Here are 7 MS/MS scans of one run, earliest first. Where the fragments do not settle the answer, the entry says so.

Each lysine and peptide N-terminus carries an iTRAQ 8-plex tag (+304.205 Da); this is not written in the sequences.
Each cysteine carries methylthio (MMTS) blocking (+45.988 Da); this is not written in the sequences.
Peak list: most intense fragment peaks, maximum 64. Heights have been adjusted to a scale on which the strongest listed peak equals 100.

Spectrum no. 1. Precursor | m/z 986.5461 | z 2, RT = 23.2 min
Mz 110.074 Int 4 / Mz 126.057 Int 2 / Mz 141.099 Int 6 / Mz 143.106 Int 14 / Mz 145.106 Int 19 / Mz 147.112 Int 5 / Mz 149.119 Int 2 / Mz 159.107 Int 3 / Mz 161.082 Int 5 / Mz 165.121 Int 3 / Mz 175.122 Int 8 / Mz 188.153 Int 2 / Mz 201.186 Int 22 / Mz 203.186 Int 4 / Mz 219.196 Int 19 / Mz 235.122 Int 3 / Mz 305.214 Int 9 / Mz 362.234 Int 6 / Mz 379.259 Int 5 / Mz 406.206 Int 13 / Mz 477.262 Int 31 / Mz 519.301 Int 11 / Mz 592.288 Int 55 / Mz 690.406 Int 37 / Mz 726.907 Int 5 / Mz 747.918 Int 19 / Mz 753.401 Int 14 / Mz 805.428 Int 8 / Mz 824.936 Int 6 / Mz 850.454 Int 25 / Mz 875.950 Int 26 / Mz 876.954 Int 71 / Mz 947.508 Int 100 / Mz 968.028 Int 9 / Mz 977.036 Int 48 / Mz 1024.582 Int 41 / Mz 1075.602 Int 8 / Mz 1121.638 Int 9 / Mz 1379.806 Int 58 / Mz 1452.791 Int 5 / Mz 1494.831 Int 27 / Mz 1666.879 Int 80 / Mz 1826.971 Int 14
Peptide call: GDDKPPPHLGSSR at M+1
Estimated confidence: 0.99
Fragment annotation: y1 = 175.122, cleaved tag = 305.214, b1 = 362.234, y4 = 406.206, b2 = 477.262, b3 = 592.288, y10²⁺ = 690.406, b8²⁺ = 726.907, y11²⁺ = 747.918, y7 = 753.401, y12²⁺ = 805.428, y8 = 850.454, y9 = 947.508, p-H2O²⁺ = 977.036, b4 = 1024.582, b5 = 1121.638, y10 = 1379.806, y11 = 1494.831

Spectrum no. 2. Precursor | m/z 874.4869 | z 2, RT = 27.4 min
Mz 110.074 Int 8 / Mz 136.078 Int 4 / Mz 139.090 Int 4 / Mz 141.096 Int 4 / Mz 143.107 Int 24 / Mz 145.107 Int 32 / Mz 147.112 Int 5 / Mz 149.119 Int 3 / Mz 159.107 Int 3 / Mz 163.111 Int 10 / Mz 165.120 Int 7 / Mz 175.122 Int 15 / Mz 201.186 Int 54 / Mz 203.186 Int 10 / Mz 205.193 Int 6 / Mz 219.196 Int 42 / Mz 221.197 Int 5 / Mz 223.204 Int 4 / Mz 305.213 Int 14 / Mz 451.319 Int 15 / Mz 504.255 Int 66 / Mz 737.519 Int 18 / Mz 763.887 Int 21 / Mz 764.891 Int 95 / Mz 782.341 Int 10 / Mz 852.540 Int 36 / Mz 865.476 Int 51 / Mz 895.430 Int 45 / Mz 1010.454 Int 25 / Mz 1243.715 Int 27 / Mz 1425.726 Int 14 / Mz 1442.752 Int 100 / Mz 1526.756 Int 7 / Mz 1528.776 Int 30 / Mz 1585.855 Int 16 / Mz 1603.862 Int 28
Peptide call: KDIYDNQSR at M+1
Estimated confidence: 0.99
Fragment annotation: Imm-Y = 136.078, y1 = 175.122, cleaved tag = 305.213, y4 = 504.255, b1 = 737.519, y6 = 782.341, b2 = 852.540, p-NH3²⁺ = 865.476, y7 = 895.430, y8 = 1010.454, b5 = 1243.715

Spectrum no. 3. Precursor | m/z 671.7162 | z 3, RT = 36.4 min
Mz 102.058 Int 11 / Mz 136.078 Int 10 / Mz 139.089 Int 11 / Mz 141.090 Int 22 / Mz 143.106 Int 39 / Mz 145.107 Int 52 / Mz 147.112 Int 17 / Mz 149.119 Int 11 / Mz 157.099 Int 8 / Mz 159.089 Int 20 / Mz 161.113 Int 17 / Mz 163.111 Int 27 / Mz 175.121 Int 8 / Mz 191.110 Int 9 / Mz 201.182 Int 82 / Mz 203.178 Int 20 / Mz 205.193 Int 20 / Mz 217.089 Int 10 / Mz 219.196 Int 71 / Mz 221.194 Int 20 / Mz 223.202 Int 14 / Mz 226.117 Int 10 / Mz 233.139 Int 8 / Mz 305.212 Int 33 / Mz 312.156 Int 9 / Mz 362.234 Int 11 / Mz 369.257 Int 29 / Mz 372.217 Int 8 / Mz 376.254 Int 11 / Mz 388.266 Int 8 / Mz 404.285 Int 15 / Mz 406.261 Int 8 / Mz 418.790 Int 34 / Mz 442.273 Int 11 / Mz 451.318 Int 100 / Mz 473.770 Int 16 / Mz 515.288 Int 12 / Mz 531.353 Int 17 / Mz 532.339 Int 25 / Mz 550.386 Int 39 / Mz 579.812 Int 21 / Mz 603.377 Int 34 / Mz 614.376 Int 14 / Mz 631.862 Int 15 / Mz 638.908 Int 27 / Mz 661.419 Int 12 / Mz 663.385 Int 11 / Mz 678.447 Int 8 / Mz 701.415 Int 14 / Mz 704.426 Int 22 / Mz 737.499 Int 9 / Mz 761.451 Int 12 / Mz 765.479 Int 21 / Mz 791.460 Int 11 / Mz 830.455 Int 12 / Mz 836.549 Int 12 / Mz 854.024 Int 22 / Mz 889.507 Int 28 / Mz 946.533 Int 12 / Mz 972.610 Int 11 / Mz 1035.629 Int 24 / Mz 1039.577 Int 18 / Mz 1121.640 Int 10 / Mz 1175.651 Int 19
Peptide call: GGLATGQGTEASQVK at M+1
Estimated confidence: 0.99
Fragment annotation: cleaved tag = 305.212, b1 = 362.234, y1 = 451.318, b3 = 532.339, y2 = 550.386, b4 = 603.377, y3-NH3 = 661.419, y3 = 678.447, b5 = 704.426, b6 = 761.451, y4 = 765.479, b7 = 889.507, b8 = 946.533

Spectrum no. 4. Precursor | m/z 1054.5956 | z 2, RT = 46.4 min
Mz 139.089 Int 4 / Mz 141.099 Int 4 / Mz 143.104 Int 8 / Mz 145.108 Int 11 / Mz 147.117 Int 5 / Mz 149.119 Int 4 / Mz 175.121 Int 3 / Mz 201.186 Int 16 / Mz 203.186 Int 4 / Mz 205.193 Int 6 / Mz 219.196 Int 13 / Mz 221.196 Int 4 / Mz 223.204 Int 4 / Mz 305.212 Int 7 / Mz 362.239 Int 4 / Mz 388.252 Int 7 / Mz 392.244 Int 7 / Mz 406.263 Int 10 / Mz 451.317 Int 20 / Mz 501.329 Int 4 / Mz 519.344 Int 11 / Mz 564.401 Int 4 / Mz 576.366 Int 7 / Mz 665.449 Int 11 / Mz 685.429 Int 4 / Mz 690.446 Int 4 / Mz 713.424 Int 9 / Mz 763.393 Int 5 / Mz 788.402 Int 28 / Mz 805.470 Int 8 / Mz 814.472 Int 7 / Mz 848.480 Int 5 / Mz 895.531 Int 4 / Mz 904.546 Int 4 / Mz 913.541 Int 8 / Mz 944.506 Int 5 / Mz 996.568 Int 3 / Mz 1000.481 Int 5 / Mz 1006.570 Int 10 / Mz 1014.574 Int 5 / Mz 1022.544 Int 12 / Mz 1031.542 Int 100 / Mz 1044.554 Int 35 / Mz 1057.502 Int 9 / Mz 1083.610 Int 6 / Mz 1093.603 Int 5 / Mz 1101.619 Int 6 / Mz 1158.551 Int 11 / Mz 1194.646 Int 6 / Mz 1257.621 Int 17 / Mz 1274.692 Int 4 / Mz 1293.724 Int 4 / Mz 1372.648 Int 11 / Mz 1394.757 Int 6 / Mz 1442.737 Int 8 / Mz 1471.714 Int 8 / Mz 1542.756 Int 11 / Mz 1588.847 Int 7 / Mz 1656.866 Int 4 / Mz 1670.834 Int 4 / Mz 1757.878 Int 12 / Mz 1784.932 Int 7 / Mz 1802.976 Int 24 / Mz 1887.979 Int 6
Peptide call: TIGHTVTSPEDTIK at M+1
Estimated confidence: 0.99
Fragment annotation: cleaved tag = 305.212, b1 = 406.263, y1 = 451.317, b2-H2O = 501.329, b2 = 519.344, y2 = 564.401, b3 = 576.366, y3 = 665.449, a4 = 685.429, b4 = 713.424, b12-H2O²⁺ = 763.393, b5 = 814.472, b6-H2O = 895.531, b6 = 913.541, b7-H2O = 996.568, y6 = 1006.570, b8-H2O = 1083.610, y7 = 1093.603, b8 = 1101.619, y8 = 1194.646, y9 = 1293.724, y10 = 1394.757, b11 = 1442.737, y12 = 1588.847, b13 = 1656.866

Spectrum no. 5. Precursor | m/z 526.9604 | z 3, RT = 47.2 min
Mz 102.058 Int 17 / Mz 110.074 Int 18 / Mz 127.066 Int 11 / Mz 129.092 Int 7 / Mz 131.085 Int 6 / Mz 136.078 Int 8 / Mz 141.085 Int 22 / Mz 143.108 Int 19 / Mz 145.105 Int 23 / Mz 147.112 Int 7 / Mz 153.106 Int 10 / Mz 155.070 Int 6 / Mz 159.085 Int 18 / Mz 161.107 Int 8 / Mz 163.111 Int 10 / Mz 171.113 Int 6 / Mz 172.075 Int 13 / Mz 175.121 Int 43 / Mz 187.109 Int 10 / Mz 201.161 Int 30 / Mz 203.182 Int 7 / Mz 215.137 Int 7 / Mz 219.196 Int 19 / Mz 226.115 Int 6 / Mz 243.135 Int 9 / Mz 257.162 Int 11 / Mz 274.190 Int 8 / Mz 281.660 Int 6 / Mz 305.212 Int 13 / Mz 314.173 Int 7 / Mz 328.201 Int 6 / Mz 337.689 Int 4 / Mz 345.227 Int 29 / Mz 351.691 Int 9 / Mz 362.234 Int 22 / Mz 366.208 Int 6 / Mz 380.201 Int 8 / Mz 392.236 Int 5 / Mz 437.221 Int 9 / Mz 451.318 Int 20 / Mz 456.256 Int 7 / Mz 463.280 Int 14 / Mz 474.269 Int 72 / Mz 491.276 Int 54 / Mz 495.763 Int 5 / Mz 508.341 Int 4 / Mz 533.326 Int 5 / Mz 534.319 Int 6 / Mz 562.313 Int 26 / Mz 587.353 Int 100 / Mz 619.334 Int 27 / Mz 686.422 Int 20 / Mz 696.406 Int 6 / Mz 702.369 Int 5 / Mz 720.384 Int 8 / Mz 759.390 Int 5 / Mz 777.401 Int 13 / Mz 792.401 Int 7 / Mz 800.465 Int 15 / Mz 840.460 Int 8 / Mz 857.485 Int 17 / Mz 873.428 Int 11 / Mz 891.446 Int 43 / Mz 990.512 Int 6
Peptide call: GEAGTGNVIEAVR at M+2
Estimated confidence: 0.99
Fragment annotation: internal-AV = 171.113, y1 = 175.121, internal-IE-CO = 215.137, internal-IE = 243.135, y2-NH3 = 257.162, y2 = 274.190, cleaved tag = 305.212, internal-IEA = 314.173, y3-NH3 = 328.201, y3 = 345.227, b1 = 362.234, y4-H2O = 456.256, a2 = 463.280, y4 = 474.269, b2 = 491.276, a3 = 534.319, b3 = 562.313, y5 = 587.353, b4 = 619.334, y6 = 686.422, b5-H2O = 702.369, b5 = 720.384, b6-H2O = 759.390, b6 = 777.401, y7 = 800.465, y8-NH3 = 840.460, y8 = 857.485, b7-H2O = 873.428, b7 = 891.446, b8 = 990.512

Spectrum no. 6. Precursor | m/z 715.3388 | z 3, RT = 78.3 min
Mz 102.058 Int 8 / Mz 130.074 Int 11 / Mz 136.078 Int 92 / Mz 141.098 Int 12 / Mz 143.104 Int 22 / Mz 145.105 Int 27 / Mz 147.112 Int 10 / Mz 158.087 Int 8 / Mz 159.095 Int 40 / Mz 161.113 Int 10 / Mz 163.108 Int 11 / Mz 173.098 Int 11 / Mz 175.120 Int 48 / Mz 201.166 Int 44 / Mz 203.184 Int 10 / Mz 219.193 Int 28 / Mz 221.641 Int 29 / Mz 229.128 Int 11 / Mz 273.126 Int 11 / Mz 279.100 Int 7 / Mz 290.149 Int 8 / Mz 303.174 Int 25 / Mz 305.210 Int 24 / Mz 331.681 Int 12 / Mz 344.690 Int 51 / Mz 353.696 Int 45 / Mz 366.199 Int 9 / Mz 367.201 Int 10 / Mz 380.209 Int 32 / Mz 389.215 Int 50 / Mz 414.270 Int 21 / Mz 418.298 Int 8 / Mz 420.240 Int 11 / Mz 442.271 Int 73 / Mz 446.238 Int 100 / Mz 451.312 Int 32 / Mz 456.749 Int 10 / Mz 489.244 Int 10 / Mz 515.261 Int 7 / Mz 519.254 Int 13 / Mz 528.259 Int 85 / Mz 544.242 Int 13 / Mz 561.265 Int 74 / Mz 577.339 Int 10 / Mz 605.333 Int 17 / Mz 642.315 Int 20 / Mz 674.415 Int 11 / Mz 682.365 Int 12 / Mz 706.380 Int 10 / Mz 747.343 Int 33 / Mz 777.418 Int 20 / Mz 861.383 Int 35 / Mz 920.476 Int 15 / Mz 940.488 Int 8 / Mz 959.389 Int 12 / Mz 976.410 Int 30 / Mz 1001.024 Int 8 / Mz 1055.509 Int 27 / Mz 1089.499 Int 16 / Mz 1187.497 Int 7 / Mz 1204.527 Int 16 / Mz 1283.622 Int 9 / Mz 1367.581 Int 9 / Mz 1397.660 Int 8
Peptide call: HYTAYDLDNWN[+0.9840]GVDR
Estimated confidence: 0.95
Precursor error: +1.5 ppm
Fragment annotation: Imm-Y = 136.078, y1 = 175.120, b1²⁺ = 221.641, internal-YD = 279.100, y2 = 290.149, b2²⁺ = 303.174, b3-H2O²⁺ = 344.690, b3²⁺ = 353.696, b4-H2O²⁺ = 380.209, y3 = 389.215, a1 = 414.270, b1 = 442.271, y4 = 446.238, b6-H2O²⁺ = 519.254, b6²⁺ = 528.259, y5-NH3 = 544.242, y5 = 561.265, a2 = 577.339, b2 = 605.333, b8²⁺ = 642.315, b3 = 706.380, y6 = 747.343, b4 = 777.418, y7 = 861.383, b5 = 940.488, y8-NH3 = 959.389, y8 = 976.410, b6 = 1055.509, y9 = 1089.499, y10-NH3 = 1187.497, y10 = 1204.527, b8 = 1283.622, y11 = 1367.581, b9 = 1397.660

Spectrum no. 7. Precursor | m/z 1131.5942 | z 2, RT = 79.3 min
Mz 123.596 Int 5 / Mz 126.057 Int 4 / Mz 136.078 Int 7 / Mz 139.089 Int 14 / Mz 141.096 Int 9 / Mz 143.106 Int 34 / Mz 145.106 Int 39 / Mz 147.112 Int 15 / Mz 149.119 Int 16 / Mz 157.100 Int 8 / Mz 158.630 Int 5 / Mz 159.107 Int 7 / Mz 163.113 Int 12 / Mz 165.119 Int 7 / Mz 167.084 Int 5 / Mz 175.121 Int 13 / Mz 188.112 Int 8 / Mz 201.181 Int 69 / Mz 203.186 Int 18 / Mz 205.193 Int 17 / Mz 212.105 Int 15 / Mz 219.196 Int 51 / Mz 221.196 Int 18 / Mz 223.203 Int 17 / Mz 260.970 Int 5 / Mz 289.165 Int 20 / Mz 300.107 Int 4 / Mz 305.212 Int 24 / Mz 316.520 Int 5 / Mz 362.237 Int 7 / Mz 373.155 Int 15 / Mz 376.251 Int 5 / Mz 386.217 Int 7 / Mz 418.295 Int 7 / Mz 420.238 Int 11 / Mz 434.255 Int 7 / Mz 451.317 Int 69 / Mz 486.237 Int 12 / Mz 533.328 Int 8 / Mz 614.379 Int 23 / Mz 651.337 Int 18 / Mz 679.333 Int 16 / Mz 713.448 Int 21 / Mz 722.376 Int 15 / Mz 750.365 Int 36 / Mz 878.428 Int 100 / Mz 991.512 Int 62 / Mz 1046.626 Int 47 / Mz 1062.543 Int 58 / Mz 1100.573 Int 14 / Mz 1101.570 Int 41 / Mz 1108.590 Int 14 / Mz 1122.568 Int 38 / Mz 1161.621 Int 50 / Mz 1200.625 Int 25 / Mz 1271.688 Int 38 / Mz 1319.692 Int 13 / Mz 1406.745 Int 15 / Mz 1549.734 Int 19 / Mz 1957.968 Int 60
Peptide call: GN[-17.0265]GYAQIAVGTDDVYK
Estimated confidence: 0.70
Fragment annotation: Imm-Y = 136.078, cleaved tag = 305.212, b1 = 362.237, y1 = 451.317, y2 = 614.379, a4 = 651.337, b4 = 679.333, y3 = 713.448, a5 = 722.376, b5 = 750.365, b6 = 878.428, b7 = 991.512, b8 = 1062.543, y7 = 1101.570, b9 = 1161.621, y8 = 1200.625, y9 = 1271.688, b11 = 1319.692, b13 = 1549.734

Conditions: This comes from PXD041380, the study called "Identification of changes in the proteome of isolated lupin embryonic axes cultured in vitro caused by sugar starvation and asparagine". The study's record names Lupinus albus and Lupinus mutabilis. The study asks how sugar starvation and asparagine feeding change the proteome of lupin embryonic axes, with a focus on lipid breakdown, peroxisomes and autophagy. Embryonic axes of white lupin and Andean lupin were isolated from imbibed seeds and cultured for 96 h in the dark on Heller medium with or without 60 mM sucrose, each with or without 35 mM asparagine. Proteins were compared by multiplexed iTRAQ labelling in three independent experiments. Axes ground in liquid nitrogen, Tris buffer extraction, TCA/acetone precipitation, FASP digestion, iTRAQ 8plex labelling, pooled, high-pH reversed-phase fractionation (25 fractions), LC-MS/MS on Q Exactive. The protein sample was treated with trypsin for digestion. What were the spectra measured on? Q Exactive.